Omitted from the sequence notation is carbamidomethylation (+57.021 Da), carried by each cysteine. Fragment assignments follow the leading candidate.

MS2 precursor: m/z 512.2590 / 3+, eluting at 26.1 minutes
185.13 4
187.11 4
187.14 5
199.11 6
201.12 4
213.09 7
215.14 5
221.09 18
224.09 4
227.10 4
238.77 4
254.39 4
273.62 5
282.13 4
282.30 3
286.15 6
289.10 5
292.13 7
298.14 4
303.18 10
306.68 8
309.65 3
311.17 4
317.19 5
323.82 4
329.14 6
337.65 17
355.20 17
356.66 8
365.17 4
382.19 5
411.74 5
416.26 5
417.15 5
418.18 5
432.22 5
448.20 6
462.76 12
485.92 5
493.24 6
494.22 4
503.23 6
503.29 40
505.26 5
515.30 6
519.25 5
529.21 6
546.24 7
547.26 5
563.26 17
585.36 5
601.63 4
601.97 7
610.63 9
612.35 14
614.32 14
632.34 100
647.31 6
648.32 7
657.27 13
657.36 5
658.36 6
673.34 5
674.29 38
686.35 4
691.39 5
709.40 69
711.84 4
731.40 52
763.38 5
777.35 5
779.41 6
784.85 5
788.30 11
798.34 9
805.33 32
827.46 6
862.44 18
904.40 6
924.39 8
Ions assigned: y4 at 515.30, y5 +P at 612.35, y5++ at 306.68, y6 +P at 709.40, y6++ at 355.20, y7++ +L at 411.74, y13++ at 686.35, b2 +YG at 221.09, b3 +A at 292.13, y6-H2O at 691.39
Likeliest peptide: YGAYGNSLPPPKDR - 99%
Mods: none
Calculated monoisotopic mass: 1533.7576 Da
Mass error: -1.6 ppm
Backbone bonds with an ion: 7 of 13
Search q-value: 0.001
Taxon: Chaetomium thermophilum
Observed mass: 1533.755 Da
Likely co-fragmented peptide: KADTGIAVEGASDAAR (3+, m/z 511.26): y3 at 317.19, y4 at 432.22, y5 at 519.25, y7 at 647.31, b7 at 657.36

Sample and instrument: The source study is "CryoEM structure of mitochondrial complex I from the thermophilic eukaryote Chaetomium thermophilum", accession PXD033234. In terms of species, the sample is from Thermochaetoides thermophila. Conditions of this sample: material: purified mitochondrial complex I. Digestion of the proteins employed trypsin. Instrument used: Orbitrap Fusion Lumos. Fragmentation used: HCD.